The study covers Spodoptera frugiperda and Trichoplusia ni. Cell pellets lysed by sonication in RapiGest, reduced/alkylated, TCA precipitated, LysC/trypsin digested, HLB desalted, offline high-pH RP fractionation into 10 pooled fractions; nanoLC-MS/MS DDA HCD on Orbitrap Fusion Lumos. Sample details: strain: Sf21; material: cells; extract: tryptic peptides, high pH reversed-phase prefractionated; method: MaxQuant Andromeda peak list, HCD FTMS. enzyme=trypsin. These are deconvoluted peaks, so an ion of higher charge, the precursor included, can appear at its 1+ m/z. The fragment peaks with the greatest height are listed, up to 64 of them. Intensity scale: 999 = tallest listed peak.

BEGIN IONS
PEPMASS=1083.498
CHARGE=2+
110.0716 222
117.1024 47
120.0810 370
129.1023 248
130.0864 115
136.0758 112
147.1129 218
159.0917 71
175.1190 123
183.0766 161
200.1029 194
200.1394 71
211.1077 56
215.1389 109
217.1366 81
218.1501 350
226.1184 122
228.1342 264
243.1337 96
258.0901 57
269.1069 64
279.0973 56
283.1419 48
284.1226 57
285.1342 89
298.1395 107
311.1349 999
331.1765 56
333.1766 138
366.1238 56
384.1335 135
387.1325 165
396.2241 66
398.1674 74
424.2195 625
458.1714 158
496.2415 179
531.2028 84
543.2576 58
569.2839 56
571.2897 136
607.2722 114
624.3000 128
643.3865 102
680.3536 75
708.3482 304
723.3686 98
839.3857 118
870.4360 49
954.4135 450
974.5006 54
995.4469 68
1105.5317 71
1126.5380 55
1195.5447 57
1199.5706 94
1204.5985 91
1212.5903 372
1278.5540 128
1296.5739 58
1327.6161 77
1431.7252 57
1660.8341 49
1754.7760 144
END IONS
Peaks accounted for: 311.1349 b3, 424.2195 b4, 954.4135 b8, 1212.5903 y11, 120.0810 imm F, 218.1501 y2, 708.3482 b6, 228.1342 int VQ, 129.1023 y1-H2O, 110.0716 imm H, 147.1129 y1, 496.2415 y4, 183.0766 b2, 333.1766 y3, 571.2897 b5, 384.1335 int HMD, 624.3000 y5, 1278.5540 b12-H2O, 226.1184 int PQ, 839.3857 b7, 130.0864 y1-NH3, 607.2722 y5-NH3, 136.0758 imm Y, 723.3686 y6, 285.1342 int FH, 531.2028 int FHMD, 1327.6161 y12, 680.3536 a6, 200.1394 y2-H2O, 396.2241 a4, 269.1069 int HM, 1296.5739 b12, 279.0973 int YD, 870.4360 y7, 283.1419 a3
Hits:
  [Formyl]-GPQLFHMDPSGTFVQYDAK, 0.90
Modifications: formylation on the N-terminus | Chemical formula: C98H140N24O30S | Monoisotopic mass: 2164.9888 Da | Intensity explained: 74% | Backbone bonds with an ion: 14 of 18 | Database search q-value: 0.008 | Neutral mass: 2164.981 Da | Residues the ladder does not order: G1-P2, P9-T12